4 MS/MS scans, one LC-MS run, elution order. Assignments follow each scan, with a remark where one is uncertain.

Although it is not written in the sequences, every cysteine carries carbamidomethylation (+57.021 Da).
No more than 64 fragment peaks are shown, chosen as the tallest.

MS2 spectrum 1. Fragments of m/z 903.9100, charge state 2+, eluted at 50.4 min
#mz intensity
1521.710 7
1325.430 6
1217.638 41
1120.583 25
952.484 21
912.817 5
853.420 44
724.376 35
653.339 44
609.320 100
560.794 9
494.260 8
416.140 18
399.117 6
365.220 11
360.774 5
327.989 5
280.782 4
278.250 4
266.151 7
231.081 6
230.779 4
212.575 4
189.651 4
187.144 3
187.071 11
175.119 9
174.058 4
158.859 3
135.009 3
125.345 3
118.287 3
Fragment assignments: y1 +R (175.119), y5 (653.339), y6 +A (724.376), y7 +E (853.420), y8 +V (952.484), y10 +PA (1120.583), y10++ (560.794), y11 +P (1217.638), y11++ (609.320), int(GE) (187.071), int(PPA) (266.151), int(PPAV) (365.220), int(GEND) (416.140), int(PPAVE) (494.260)
Peptide: [Carbamyl]-MGENDPPAVEAPFSFR
Match confidence: probable
Other possibilities: n/a
Chemical formula: C79H115N21O26S
Intensity explained: 83%
Source protein: Transmembrane protease serine 3 (TMPRSS3, P57727)
Protein positions: 1-16

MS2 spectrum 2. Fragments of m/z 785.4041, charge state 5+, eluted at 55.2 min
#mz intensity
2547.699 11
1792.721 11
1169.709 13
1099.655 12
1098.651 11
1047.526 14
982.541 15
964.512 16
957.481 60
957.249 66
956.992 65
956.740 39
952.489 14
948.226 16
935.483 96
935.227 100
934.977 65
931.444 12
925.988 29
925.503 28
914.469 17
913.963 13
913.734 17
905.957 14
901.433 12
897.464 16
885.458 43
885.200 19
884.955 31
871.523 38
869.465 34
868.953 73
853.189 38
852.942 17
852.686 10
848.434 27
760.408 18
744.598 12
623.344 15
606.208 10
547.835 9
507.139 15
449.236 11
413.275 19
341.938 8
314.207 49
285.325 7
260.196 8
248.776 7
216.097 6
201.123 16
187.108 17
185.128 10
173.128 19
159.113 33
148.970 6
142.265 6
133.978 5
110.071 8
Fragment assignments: y5 (623.344), y6 +H (760.408), y7 +H (897.464), y7++ (449.236), y15++ (868.953), y16++ +L (925.503), b2 +VS (187.108), b24+++ (914.469), a2 (159.113), imm H (110.071)
Peptide: VSSLEGQFREEFVSIDHLLPDDKVTALHHSVYVR
Match confidence: possible
Other possibilities: n/a

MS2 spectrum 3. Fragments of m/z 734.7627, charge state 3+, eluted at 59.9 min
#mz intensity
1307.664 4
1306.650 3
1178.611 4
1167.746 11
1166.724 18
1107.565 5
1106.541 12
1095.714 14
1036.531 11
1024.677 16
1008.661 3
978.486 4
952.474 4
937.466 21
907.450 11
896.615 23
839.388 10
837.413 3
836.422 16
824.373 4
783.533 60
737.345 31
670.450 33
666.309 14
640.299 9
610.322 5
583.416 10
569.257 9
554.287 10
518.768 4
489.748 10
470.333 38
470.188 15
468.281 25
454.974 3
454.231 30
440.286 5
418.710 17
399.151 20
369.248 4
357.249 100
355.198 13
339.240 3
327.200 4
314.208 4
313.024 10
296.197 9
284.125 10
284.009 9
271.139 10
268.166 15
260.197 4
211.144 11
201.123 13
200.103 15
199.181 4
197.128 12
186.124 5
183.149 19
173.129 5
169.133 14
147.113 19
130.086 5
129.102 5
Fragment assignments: y1 +K (147.113), y2 +L (260.197), y3 +P (357.249), y4 +L (470.333), y5 +L (583.416), y6 +S (670.450), y7 +L (783.533), y8 +I (896.615), y9 +Q (1024.677), y10 +A (1095.714), b2 +IS (201.123), b5 +PVA (468.281), b10 (937.466), b11 +V (1036.531), b12 +A (1107.565), b13 +A (1178.611), b14 +Q (1306.650), y1-H2O (129.102), y1-NH3 (130.086), y3-H2O (339.240), a2 (173.129), a5 (440.286), int(PV-CO) (169.133), int(LP-CO) (183.149), int(PV) (197.128), int(AQ) (200.103), int(LP) (211.144), int(PVA) (268.166), int(AAQ) (271.139), int(APD) (284.125), int(ILS-H2O) (296.197), int(ILS) (314.208), int(SPVA) (355.198), int(PDAD) (399.151), int(PDADA) (470.188), int(PDADAV) (569.257), b14 iso1 (1307.664)
Peptide: ISPVAPDADAVAAQILSLLPLK
Match confidence: confident
Other possibilities: n/a
Chemical formula: C101H172N24O30
Intensity explained: 69%
Source protein: Transmembrane protease serine 3 (TMPRSS3, P57727)
Protein positions: 26-47

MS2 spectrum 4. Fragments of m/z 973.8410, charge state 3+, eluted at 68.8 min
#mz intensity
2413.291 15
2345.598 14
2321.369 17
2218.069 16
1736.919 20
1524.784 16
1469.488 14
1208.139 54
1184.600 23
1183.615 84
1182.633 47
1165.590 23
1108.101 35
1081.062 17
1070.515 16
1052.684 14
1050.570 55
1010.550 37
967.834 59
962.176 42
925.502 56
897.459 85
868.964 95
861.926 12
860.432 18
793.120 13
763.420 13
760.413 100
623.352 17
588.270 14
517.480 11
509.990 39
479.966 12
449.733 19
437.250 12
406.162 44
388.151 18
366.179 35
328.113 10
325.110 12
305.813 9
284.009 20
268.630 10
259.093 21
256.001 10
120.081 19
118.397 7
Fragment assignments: y3 +YVR (437.250), y5 +SV (623.352), y6 +H (760.413), y7 +H (897.459), y8 +L (1010.550), y10 +TA (1182.633), y15 (1736.919), y15++ (868.964), y16++ +L (925.502), y18++ +HL (1050.570), y19++ +D (1108.101), y21++ +SI (1208.139), b2 +EE (259.093), b3 +F (406.162), b9 (1070.515), b10 +L (1183.615), b3-H2O (388.151), b10-H2O (1165.590), b15-H2O++ (860.432), precursor-H2O+++ (967.834), int(PDD) (328.113), int(IDH) (366.179), imm F (120.081)
Peptide: EEFVSIDHLLPDDKVTALHHSVYVR
Match confidence: confident
Other possibilities: n/a
Chemical formula: C132H203N35O40
Intensity explained: 71%
Source protein: Transmembrane protease serine 3 (TMPRSS3, P57727)
Protein positions: 167-191

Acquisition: The sample derives from Homo sapiens. The peptides come from proteins digested with trypsin. The method of fragmentation was HCD.